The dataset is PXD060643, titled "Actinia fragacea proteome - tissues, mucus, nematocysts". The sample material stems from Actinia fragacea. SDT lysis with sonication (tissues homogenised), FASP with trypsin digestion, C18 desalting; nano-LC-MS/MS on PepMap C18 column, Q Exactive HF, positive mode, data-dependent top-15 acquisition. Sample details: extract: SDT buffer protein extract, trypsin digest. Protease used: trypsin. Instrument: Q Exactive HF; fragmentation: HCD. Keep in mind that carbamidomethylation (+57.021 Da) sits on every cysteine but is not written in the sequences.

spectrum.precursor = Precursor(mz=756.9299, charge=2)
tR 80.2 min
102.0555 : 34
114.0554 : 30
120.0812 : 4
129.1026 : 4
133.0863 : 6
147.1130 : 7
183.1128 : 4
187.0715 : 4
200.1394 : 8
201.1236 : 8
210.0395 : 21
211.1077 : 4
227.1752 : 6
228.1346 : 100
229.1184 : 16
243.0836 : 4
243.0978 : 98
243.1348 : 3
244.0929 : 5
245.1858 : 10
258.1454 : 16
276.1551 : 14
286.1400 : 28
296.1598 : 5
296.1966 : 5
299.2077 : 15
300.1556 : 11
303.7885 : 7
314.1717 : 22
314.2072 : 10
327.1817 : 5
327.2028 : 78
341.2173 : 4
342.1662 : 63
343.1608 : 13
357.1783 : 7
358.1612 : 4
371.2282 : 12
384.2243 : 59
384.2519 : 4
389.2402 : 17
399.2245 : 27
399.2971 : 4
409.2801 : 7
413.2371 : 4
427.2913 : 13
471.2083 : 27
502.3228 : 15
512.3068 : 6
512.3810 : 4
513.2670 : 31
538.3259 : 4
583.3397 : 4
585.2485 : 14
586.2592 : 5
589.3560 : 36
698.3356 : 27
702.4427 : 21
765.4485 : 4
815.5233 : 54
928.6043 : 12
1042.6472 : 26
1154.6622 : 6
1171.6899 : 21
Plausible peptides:
#1 (+42.01)-AEVENIILSLIEK, confident
Formula: C68H117N15O23 | Precursor error: +0.4 ppm | Intensity explained: 69% | Backbone bonds with an ion: 12 of 12 | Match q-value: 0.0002 | Source protein: Abl interactor 2-like (LOC116302958, A0A6P8IN58) | Measured neutral mass: 1511.845 Da | Residues the ladder does not order: none
Assigned peaks:
102.0555 → imm(E)
114.0554 → b1
129.1026 → y1-H2O
147.1130 → y1
183.1128 → internal-LS-H2O
200.1394 → internal-NI-CO
201.1236 → internal-LS
211.1077 → internal-EV-H2O
227.1752 → internal-II
228.1346 → internal-NI
229.1184 → internal-EV
243.0978 → b2
243.1348 → internal-IE
244.0929 → internal-EN
258.1454 → y2-H2O
276.1551 → y2
296.1966 → internal-ILS-H2O
314.1717 → a3
314.2072 → internal-ILS
341.2173 → internal-NII
342.1662 → b3
343.1608 → internal-VEN
357.1783 → internal-ENI
358.1612 → internal-EVE
371.2282 → y3-H2O
389.2402 → y3
427.2913 → internal-IILS
471.2083 → b4
502.3228 → y4
585.2485 → b5
589.3560 → y5
698.3356 → b6
702.4427 → y6
815.5233 → y7
928.6043 → y8
1042.6472 → y9
1154.6622 → y10-NH3
1171.6899 → y10